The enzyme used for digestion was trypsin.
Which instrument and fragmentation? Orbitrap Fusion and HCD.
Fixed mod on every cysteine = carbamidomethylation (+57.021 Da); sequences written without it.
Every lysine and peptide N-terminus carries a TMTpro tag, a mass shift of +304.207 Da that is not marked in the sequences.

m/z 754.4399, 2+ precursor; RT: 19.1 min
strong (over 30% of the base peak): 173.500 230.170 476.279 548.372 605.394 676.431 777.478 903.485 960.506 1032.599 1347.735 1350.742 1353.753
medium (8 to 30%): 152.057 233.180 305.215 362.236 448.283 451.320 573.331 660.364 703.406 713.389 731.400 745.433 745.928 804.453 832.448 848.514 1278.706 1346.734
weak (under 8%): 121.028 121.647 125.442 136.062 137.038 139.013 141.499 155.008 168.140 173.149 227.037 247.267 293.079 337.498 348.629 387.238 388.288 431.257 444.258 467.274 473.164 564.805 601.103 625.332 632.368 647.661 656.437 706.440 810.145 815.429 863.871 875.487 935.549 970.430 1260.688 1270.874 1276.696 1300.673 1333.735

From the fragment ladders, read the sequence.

Precursor at m/z 754.4399 and 2+, hence neutral mass 1506.865 Da.

y fragments, read from the C-terminus, starting with one water and one proton (19.018):
y1 451.320: +432.302 = K(+304.21)
y2 548.372: +97.052 = P
y3 605.394: +57.022 = G
y4 676.431: +71.037 = A
y5 777.478: +101.047 = T
y6 848.514: +71.036 = A
y7 935.549: +87.035 = S
y8 1032.599: +97.050 = P
Remainder from the last y ion to MH+: 475.27 = a gap consistent with G + N, after taking off the terminal +304.21

b ions: N-terminus first, starting mass one proton (1.007):
b1 362.236: +361.229 = G with the terminal +304.21
b2 476.279: +114.043 = N
b3 573.331: +97.052 = P
b4 660.364: +87.033 = S
b5 731.400: +71.036 = A
b6 832.448: +101.048 = T
b7 903.485: +71.037 = A
b8 960.506: +57.021 = G
Mass difference, last b ion to MH+ minus H2O: 529.36 = a gap consistent with K(+304.21) + P

The peptide in the match is GNPSATAGPK, at 1506.865 Da by calculation.

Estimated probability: 0.99
Explained peaks:
ion	m/z
tag ion	305.215
b1	362.236
a2	448.283
y1	451.320
b2	476.279
y2	548.372
b3	573.331
y3	605.394
a4	632.368
b4	660.364
y4	676.431
a5	703.406
b5-H2O	713.389
b5	731.400
precursor-H2O++	745.433
precursor-NH3++	745.928
y5	777.478
a6	804.453
b6-NH3	815.429
b6	832.448
y6	848.514
a7	875.487
b7	903.485
y7	935.549
b8	960.506
y8	1032.599